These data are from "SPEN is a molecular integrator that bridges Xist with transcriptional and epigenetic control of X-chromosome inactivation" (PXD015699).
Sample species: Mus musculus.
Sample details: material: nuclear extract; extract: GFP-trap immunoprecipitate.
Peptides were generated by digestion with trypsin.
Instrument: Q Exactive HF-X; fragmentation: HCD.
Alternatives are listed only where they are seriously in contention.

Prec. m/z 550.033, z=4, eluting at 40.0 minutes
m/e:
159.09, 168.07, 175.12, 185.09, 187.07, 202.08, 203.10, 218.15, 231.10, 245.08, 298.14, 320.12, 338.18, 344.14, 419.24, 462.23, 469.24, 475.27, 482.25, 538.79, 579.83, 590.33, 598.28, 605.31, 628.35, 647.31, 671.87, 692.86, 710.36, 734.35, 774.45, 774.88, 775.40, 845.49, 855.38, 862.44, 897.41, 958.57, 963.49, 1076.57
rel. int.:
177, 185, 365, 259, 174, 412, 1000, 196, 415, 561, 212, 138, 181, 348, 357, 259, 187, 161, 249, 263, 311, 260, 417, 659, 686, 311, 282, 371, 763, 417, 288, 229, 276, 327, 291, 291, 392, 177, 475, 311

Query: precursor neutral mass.
2196.103 Da, found by subtracting 1.00728 from the m/z and multiplying the difference by 4.

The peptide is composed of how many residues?
It contains 22 residues.

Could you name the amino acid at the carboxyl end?
R = arginine.

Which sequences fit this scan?
KGGPEEAGESPAELAALKESAR
Confidence: 0.99

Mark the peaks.
| m/z | ion |
|---|---|
| 175.12 | y1 +R |
| 462.23 | y4 +ESA |
| 590.33 | y5 +K |
| 774.45 | y7 +AL |
| 845.49 | y8 +A |
| 958.57 | y9 +L |
| 579.83 | y11(2+) +AE |
| 628.35 | y12(2+) +P |
| 419.24 | y12(3+) |
| 671.87 | y13(2+) +S |
| 469.24 | b5 |
| 598.28 | b6 +E |
| 855.38 | b9 +AGE |
| 298.14 | int PAE |

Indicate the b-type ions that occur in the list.
b5, b6 and b9.